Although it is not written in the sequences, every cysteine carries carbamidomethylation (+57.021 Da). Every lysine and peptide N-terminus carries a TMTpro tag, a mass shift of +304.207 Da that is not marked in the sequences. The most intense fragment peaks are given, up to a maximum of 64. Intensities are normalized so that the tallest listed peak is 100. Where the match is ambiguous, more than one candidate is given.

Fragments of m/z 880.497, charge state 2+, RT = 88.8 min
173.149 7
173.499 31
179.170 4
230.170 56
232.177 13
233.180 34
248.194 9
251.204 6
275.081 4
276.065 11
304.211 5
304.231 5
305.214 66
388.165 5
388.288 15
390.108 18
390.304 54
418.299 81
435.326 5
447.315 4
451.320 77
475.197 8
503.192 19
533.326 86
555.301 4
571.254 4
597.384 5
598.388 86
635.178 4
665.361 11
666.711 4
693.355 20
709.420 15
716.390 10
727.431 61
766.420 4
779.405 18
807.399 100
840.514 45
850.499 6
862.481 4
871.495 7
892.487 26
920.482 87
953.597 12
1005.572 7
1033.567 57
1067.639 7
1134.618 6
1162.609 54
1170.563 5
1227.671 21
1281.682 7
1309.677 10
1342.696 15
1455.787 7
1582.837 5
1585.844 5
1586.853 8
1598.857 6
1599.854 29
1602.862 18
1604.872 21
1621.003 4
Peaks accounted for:
451.320	y1 +K
598.388	y2 +F
727.431	y3 +E
840.514	y4 +L
953.597	y5 +L
1067.639	y6 +N
1227.671	y7 +C
1342.696	y8 +D
418.299	b1 +I
533.326	b2 +D
693.355	b3 +C
807.399	b4 +N
920.482	b5 +L
1033.567	b6 +L
1162.609	b7 +E
1309.677	b8 +F
709.420	y3-H2O
390.304	a1
665.361	a3
779.405	a4
892.487	a5
1005.572	a6
1134.618	a7
1281.682	a8
871.495	parent-H2O++
275.081	int. CN
276.065	int. DC
388.165	int. CNL
390.108	int. DCN
503.192	int. DCNL
305.214	whole tag
Best match: IDCNLLEFK
Est. probability: 99%
Next best: nothing close
Formula: C67[13C]14H132N14[15N]4O22S | Intensity explained: 75% | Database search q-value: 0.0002 | Order not fixed by the main ion series: none

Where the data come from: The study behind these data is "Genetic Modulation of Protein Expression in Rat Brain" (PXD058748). The sample analysed here came from Rattus norvegicus. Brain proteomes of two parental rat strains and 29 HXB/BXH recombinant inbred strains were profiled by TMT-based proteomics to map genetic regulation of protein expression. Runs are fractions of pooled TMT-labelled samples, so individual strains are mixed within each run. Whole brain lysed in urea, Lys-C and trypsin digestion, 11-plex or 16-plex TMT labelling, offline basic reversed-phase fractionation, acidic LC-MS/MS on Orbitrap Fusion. Conditions of this sample: material: whole brain. The proteins had been digested by trypsin. Run on Orbitrap Fusion, fragmented with HCD.